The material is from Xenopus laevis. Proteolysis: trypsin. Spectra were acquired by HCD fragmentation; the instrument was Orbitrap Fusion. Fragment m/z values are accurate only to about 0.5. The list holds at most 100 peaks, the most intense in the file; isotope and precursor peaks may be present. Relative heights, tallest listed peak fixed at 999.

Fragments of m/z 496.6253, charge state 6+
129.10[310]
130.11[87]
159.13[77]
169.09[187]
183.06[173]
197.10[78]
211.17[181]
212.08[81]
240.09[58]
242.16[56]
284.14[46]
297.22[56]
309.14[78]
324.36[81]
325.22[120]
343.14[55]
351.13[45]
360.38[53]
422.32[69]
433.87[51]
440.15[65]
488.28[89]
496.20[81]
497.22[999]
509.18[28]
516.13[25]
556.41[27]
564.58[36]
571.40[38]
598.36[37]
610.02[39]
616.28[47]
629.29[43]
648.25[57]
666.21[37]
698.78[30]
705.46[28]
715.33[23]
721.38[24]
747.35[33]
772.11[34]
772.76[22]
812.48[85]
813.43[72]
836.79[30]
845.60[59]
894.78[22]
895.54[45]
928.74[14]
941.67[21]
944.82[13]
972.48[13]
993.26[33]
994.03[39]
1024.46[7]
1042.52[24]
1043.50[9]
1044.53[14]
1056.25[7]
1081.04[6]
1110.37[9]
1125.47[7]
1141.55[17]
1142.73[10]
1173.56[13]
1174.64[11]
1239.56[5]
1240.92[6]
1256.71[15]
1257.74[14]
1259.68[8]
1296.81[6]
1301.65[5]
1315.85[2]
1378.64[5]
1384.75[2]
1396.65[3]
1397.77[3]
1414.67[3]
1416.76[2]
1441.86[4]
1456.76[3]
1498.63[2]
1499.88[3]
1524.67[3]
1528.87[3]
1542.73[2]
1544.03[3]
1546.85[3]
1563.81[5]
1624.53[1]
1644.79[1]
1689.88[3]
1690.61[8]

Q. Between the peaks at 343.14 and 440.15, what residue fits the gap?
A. The residue mass of proline (P) is 97.05, which matches the gap of 97.01.

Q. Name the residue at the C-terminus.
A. Lysine, symbol K.

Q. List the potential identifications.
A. AASIPVPLIKPVVFTGKDVTEPVKGFHK [0.99]

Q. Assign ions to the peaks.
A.
ion	m/z
y2	284.14
y4	488.28
y5	616.28
y6	715.33
y7	812.48
y8	941.67
y9	1042.52
y10	1141.55
y10^2+	571.40
y11	1256.71
y14	1542.73
y14^2+	772.11
y15	1689.88
y15^2+	845.60
y16^2+	894.78
y18^2+	993.26
y19^3+	705.46
b4	343.14
b5	440.15
y1-18	129.10
y5-18	598.36
y9-18	1024.46
b4-18	325.22
b5-18	422.32
b10-18	972.48
y9 M+1	1043.50
y10 M+1	1142.73
y11 M+1	1257.74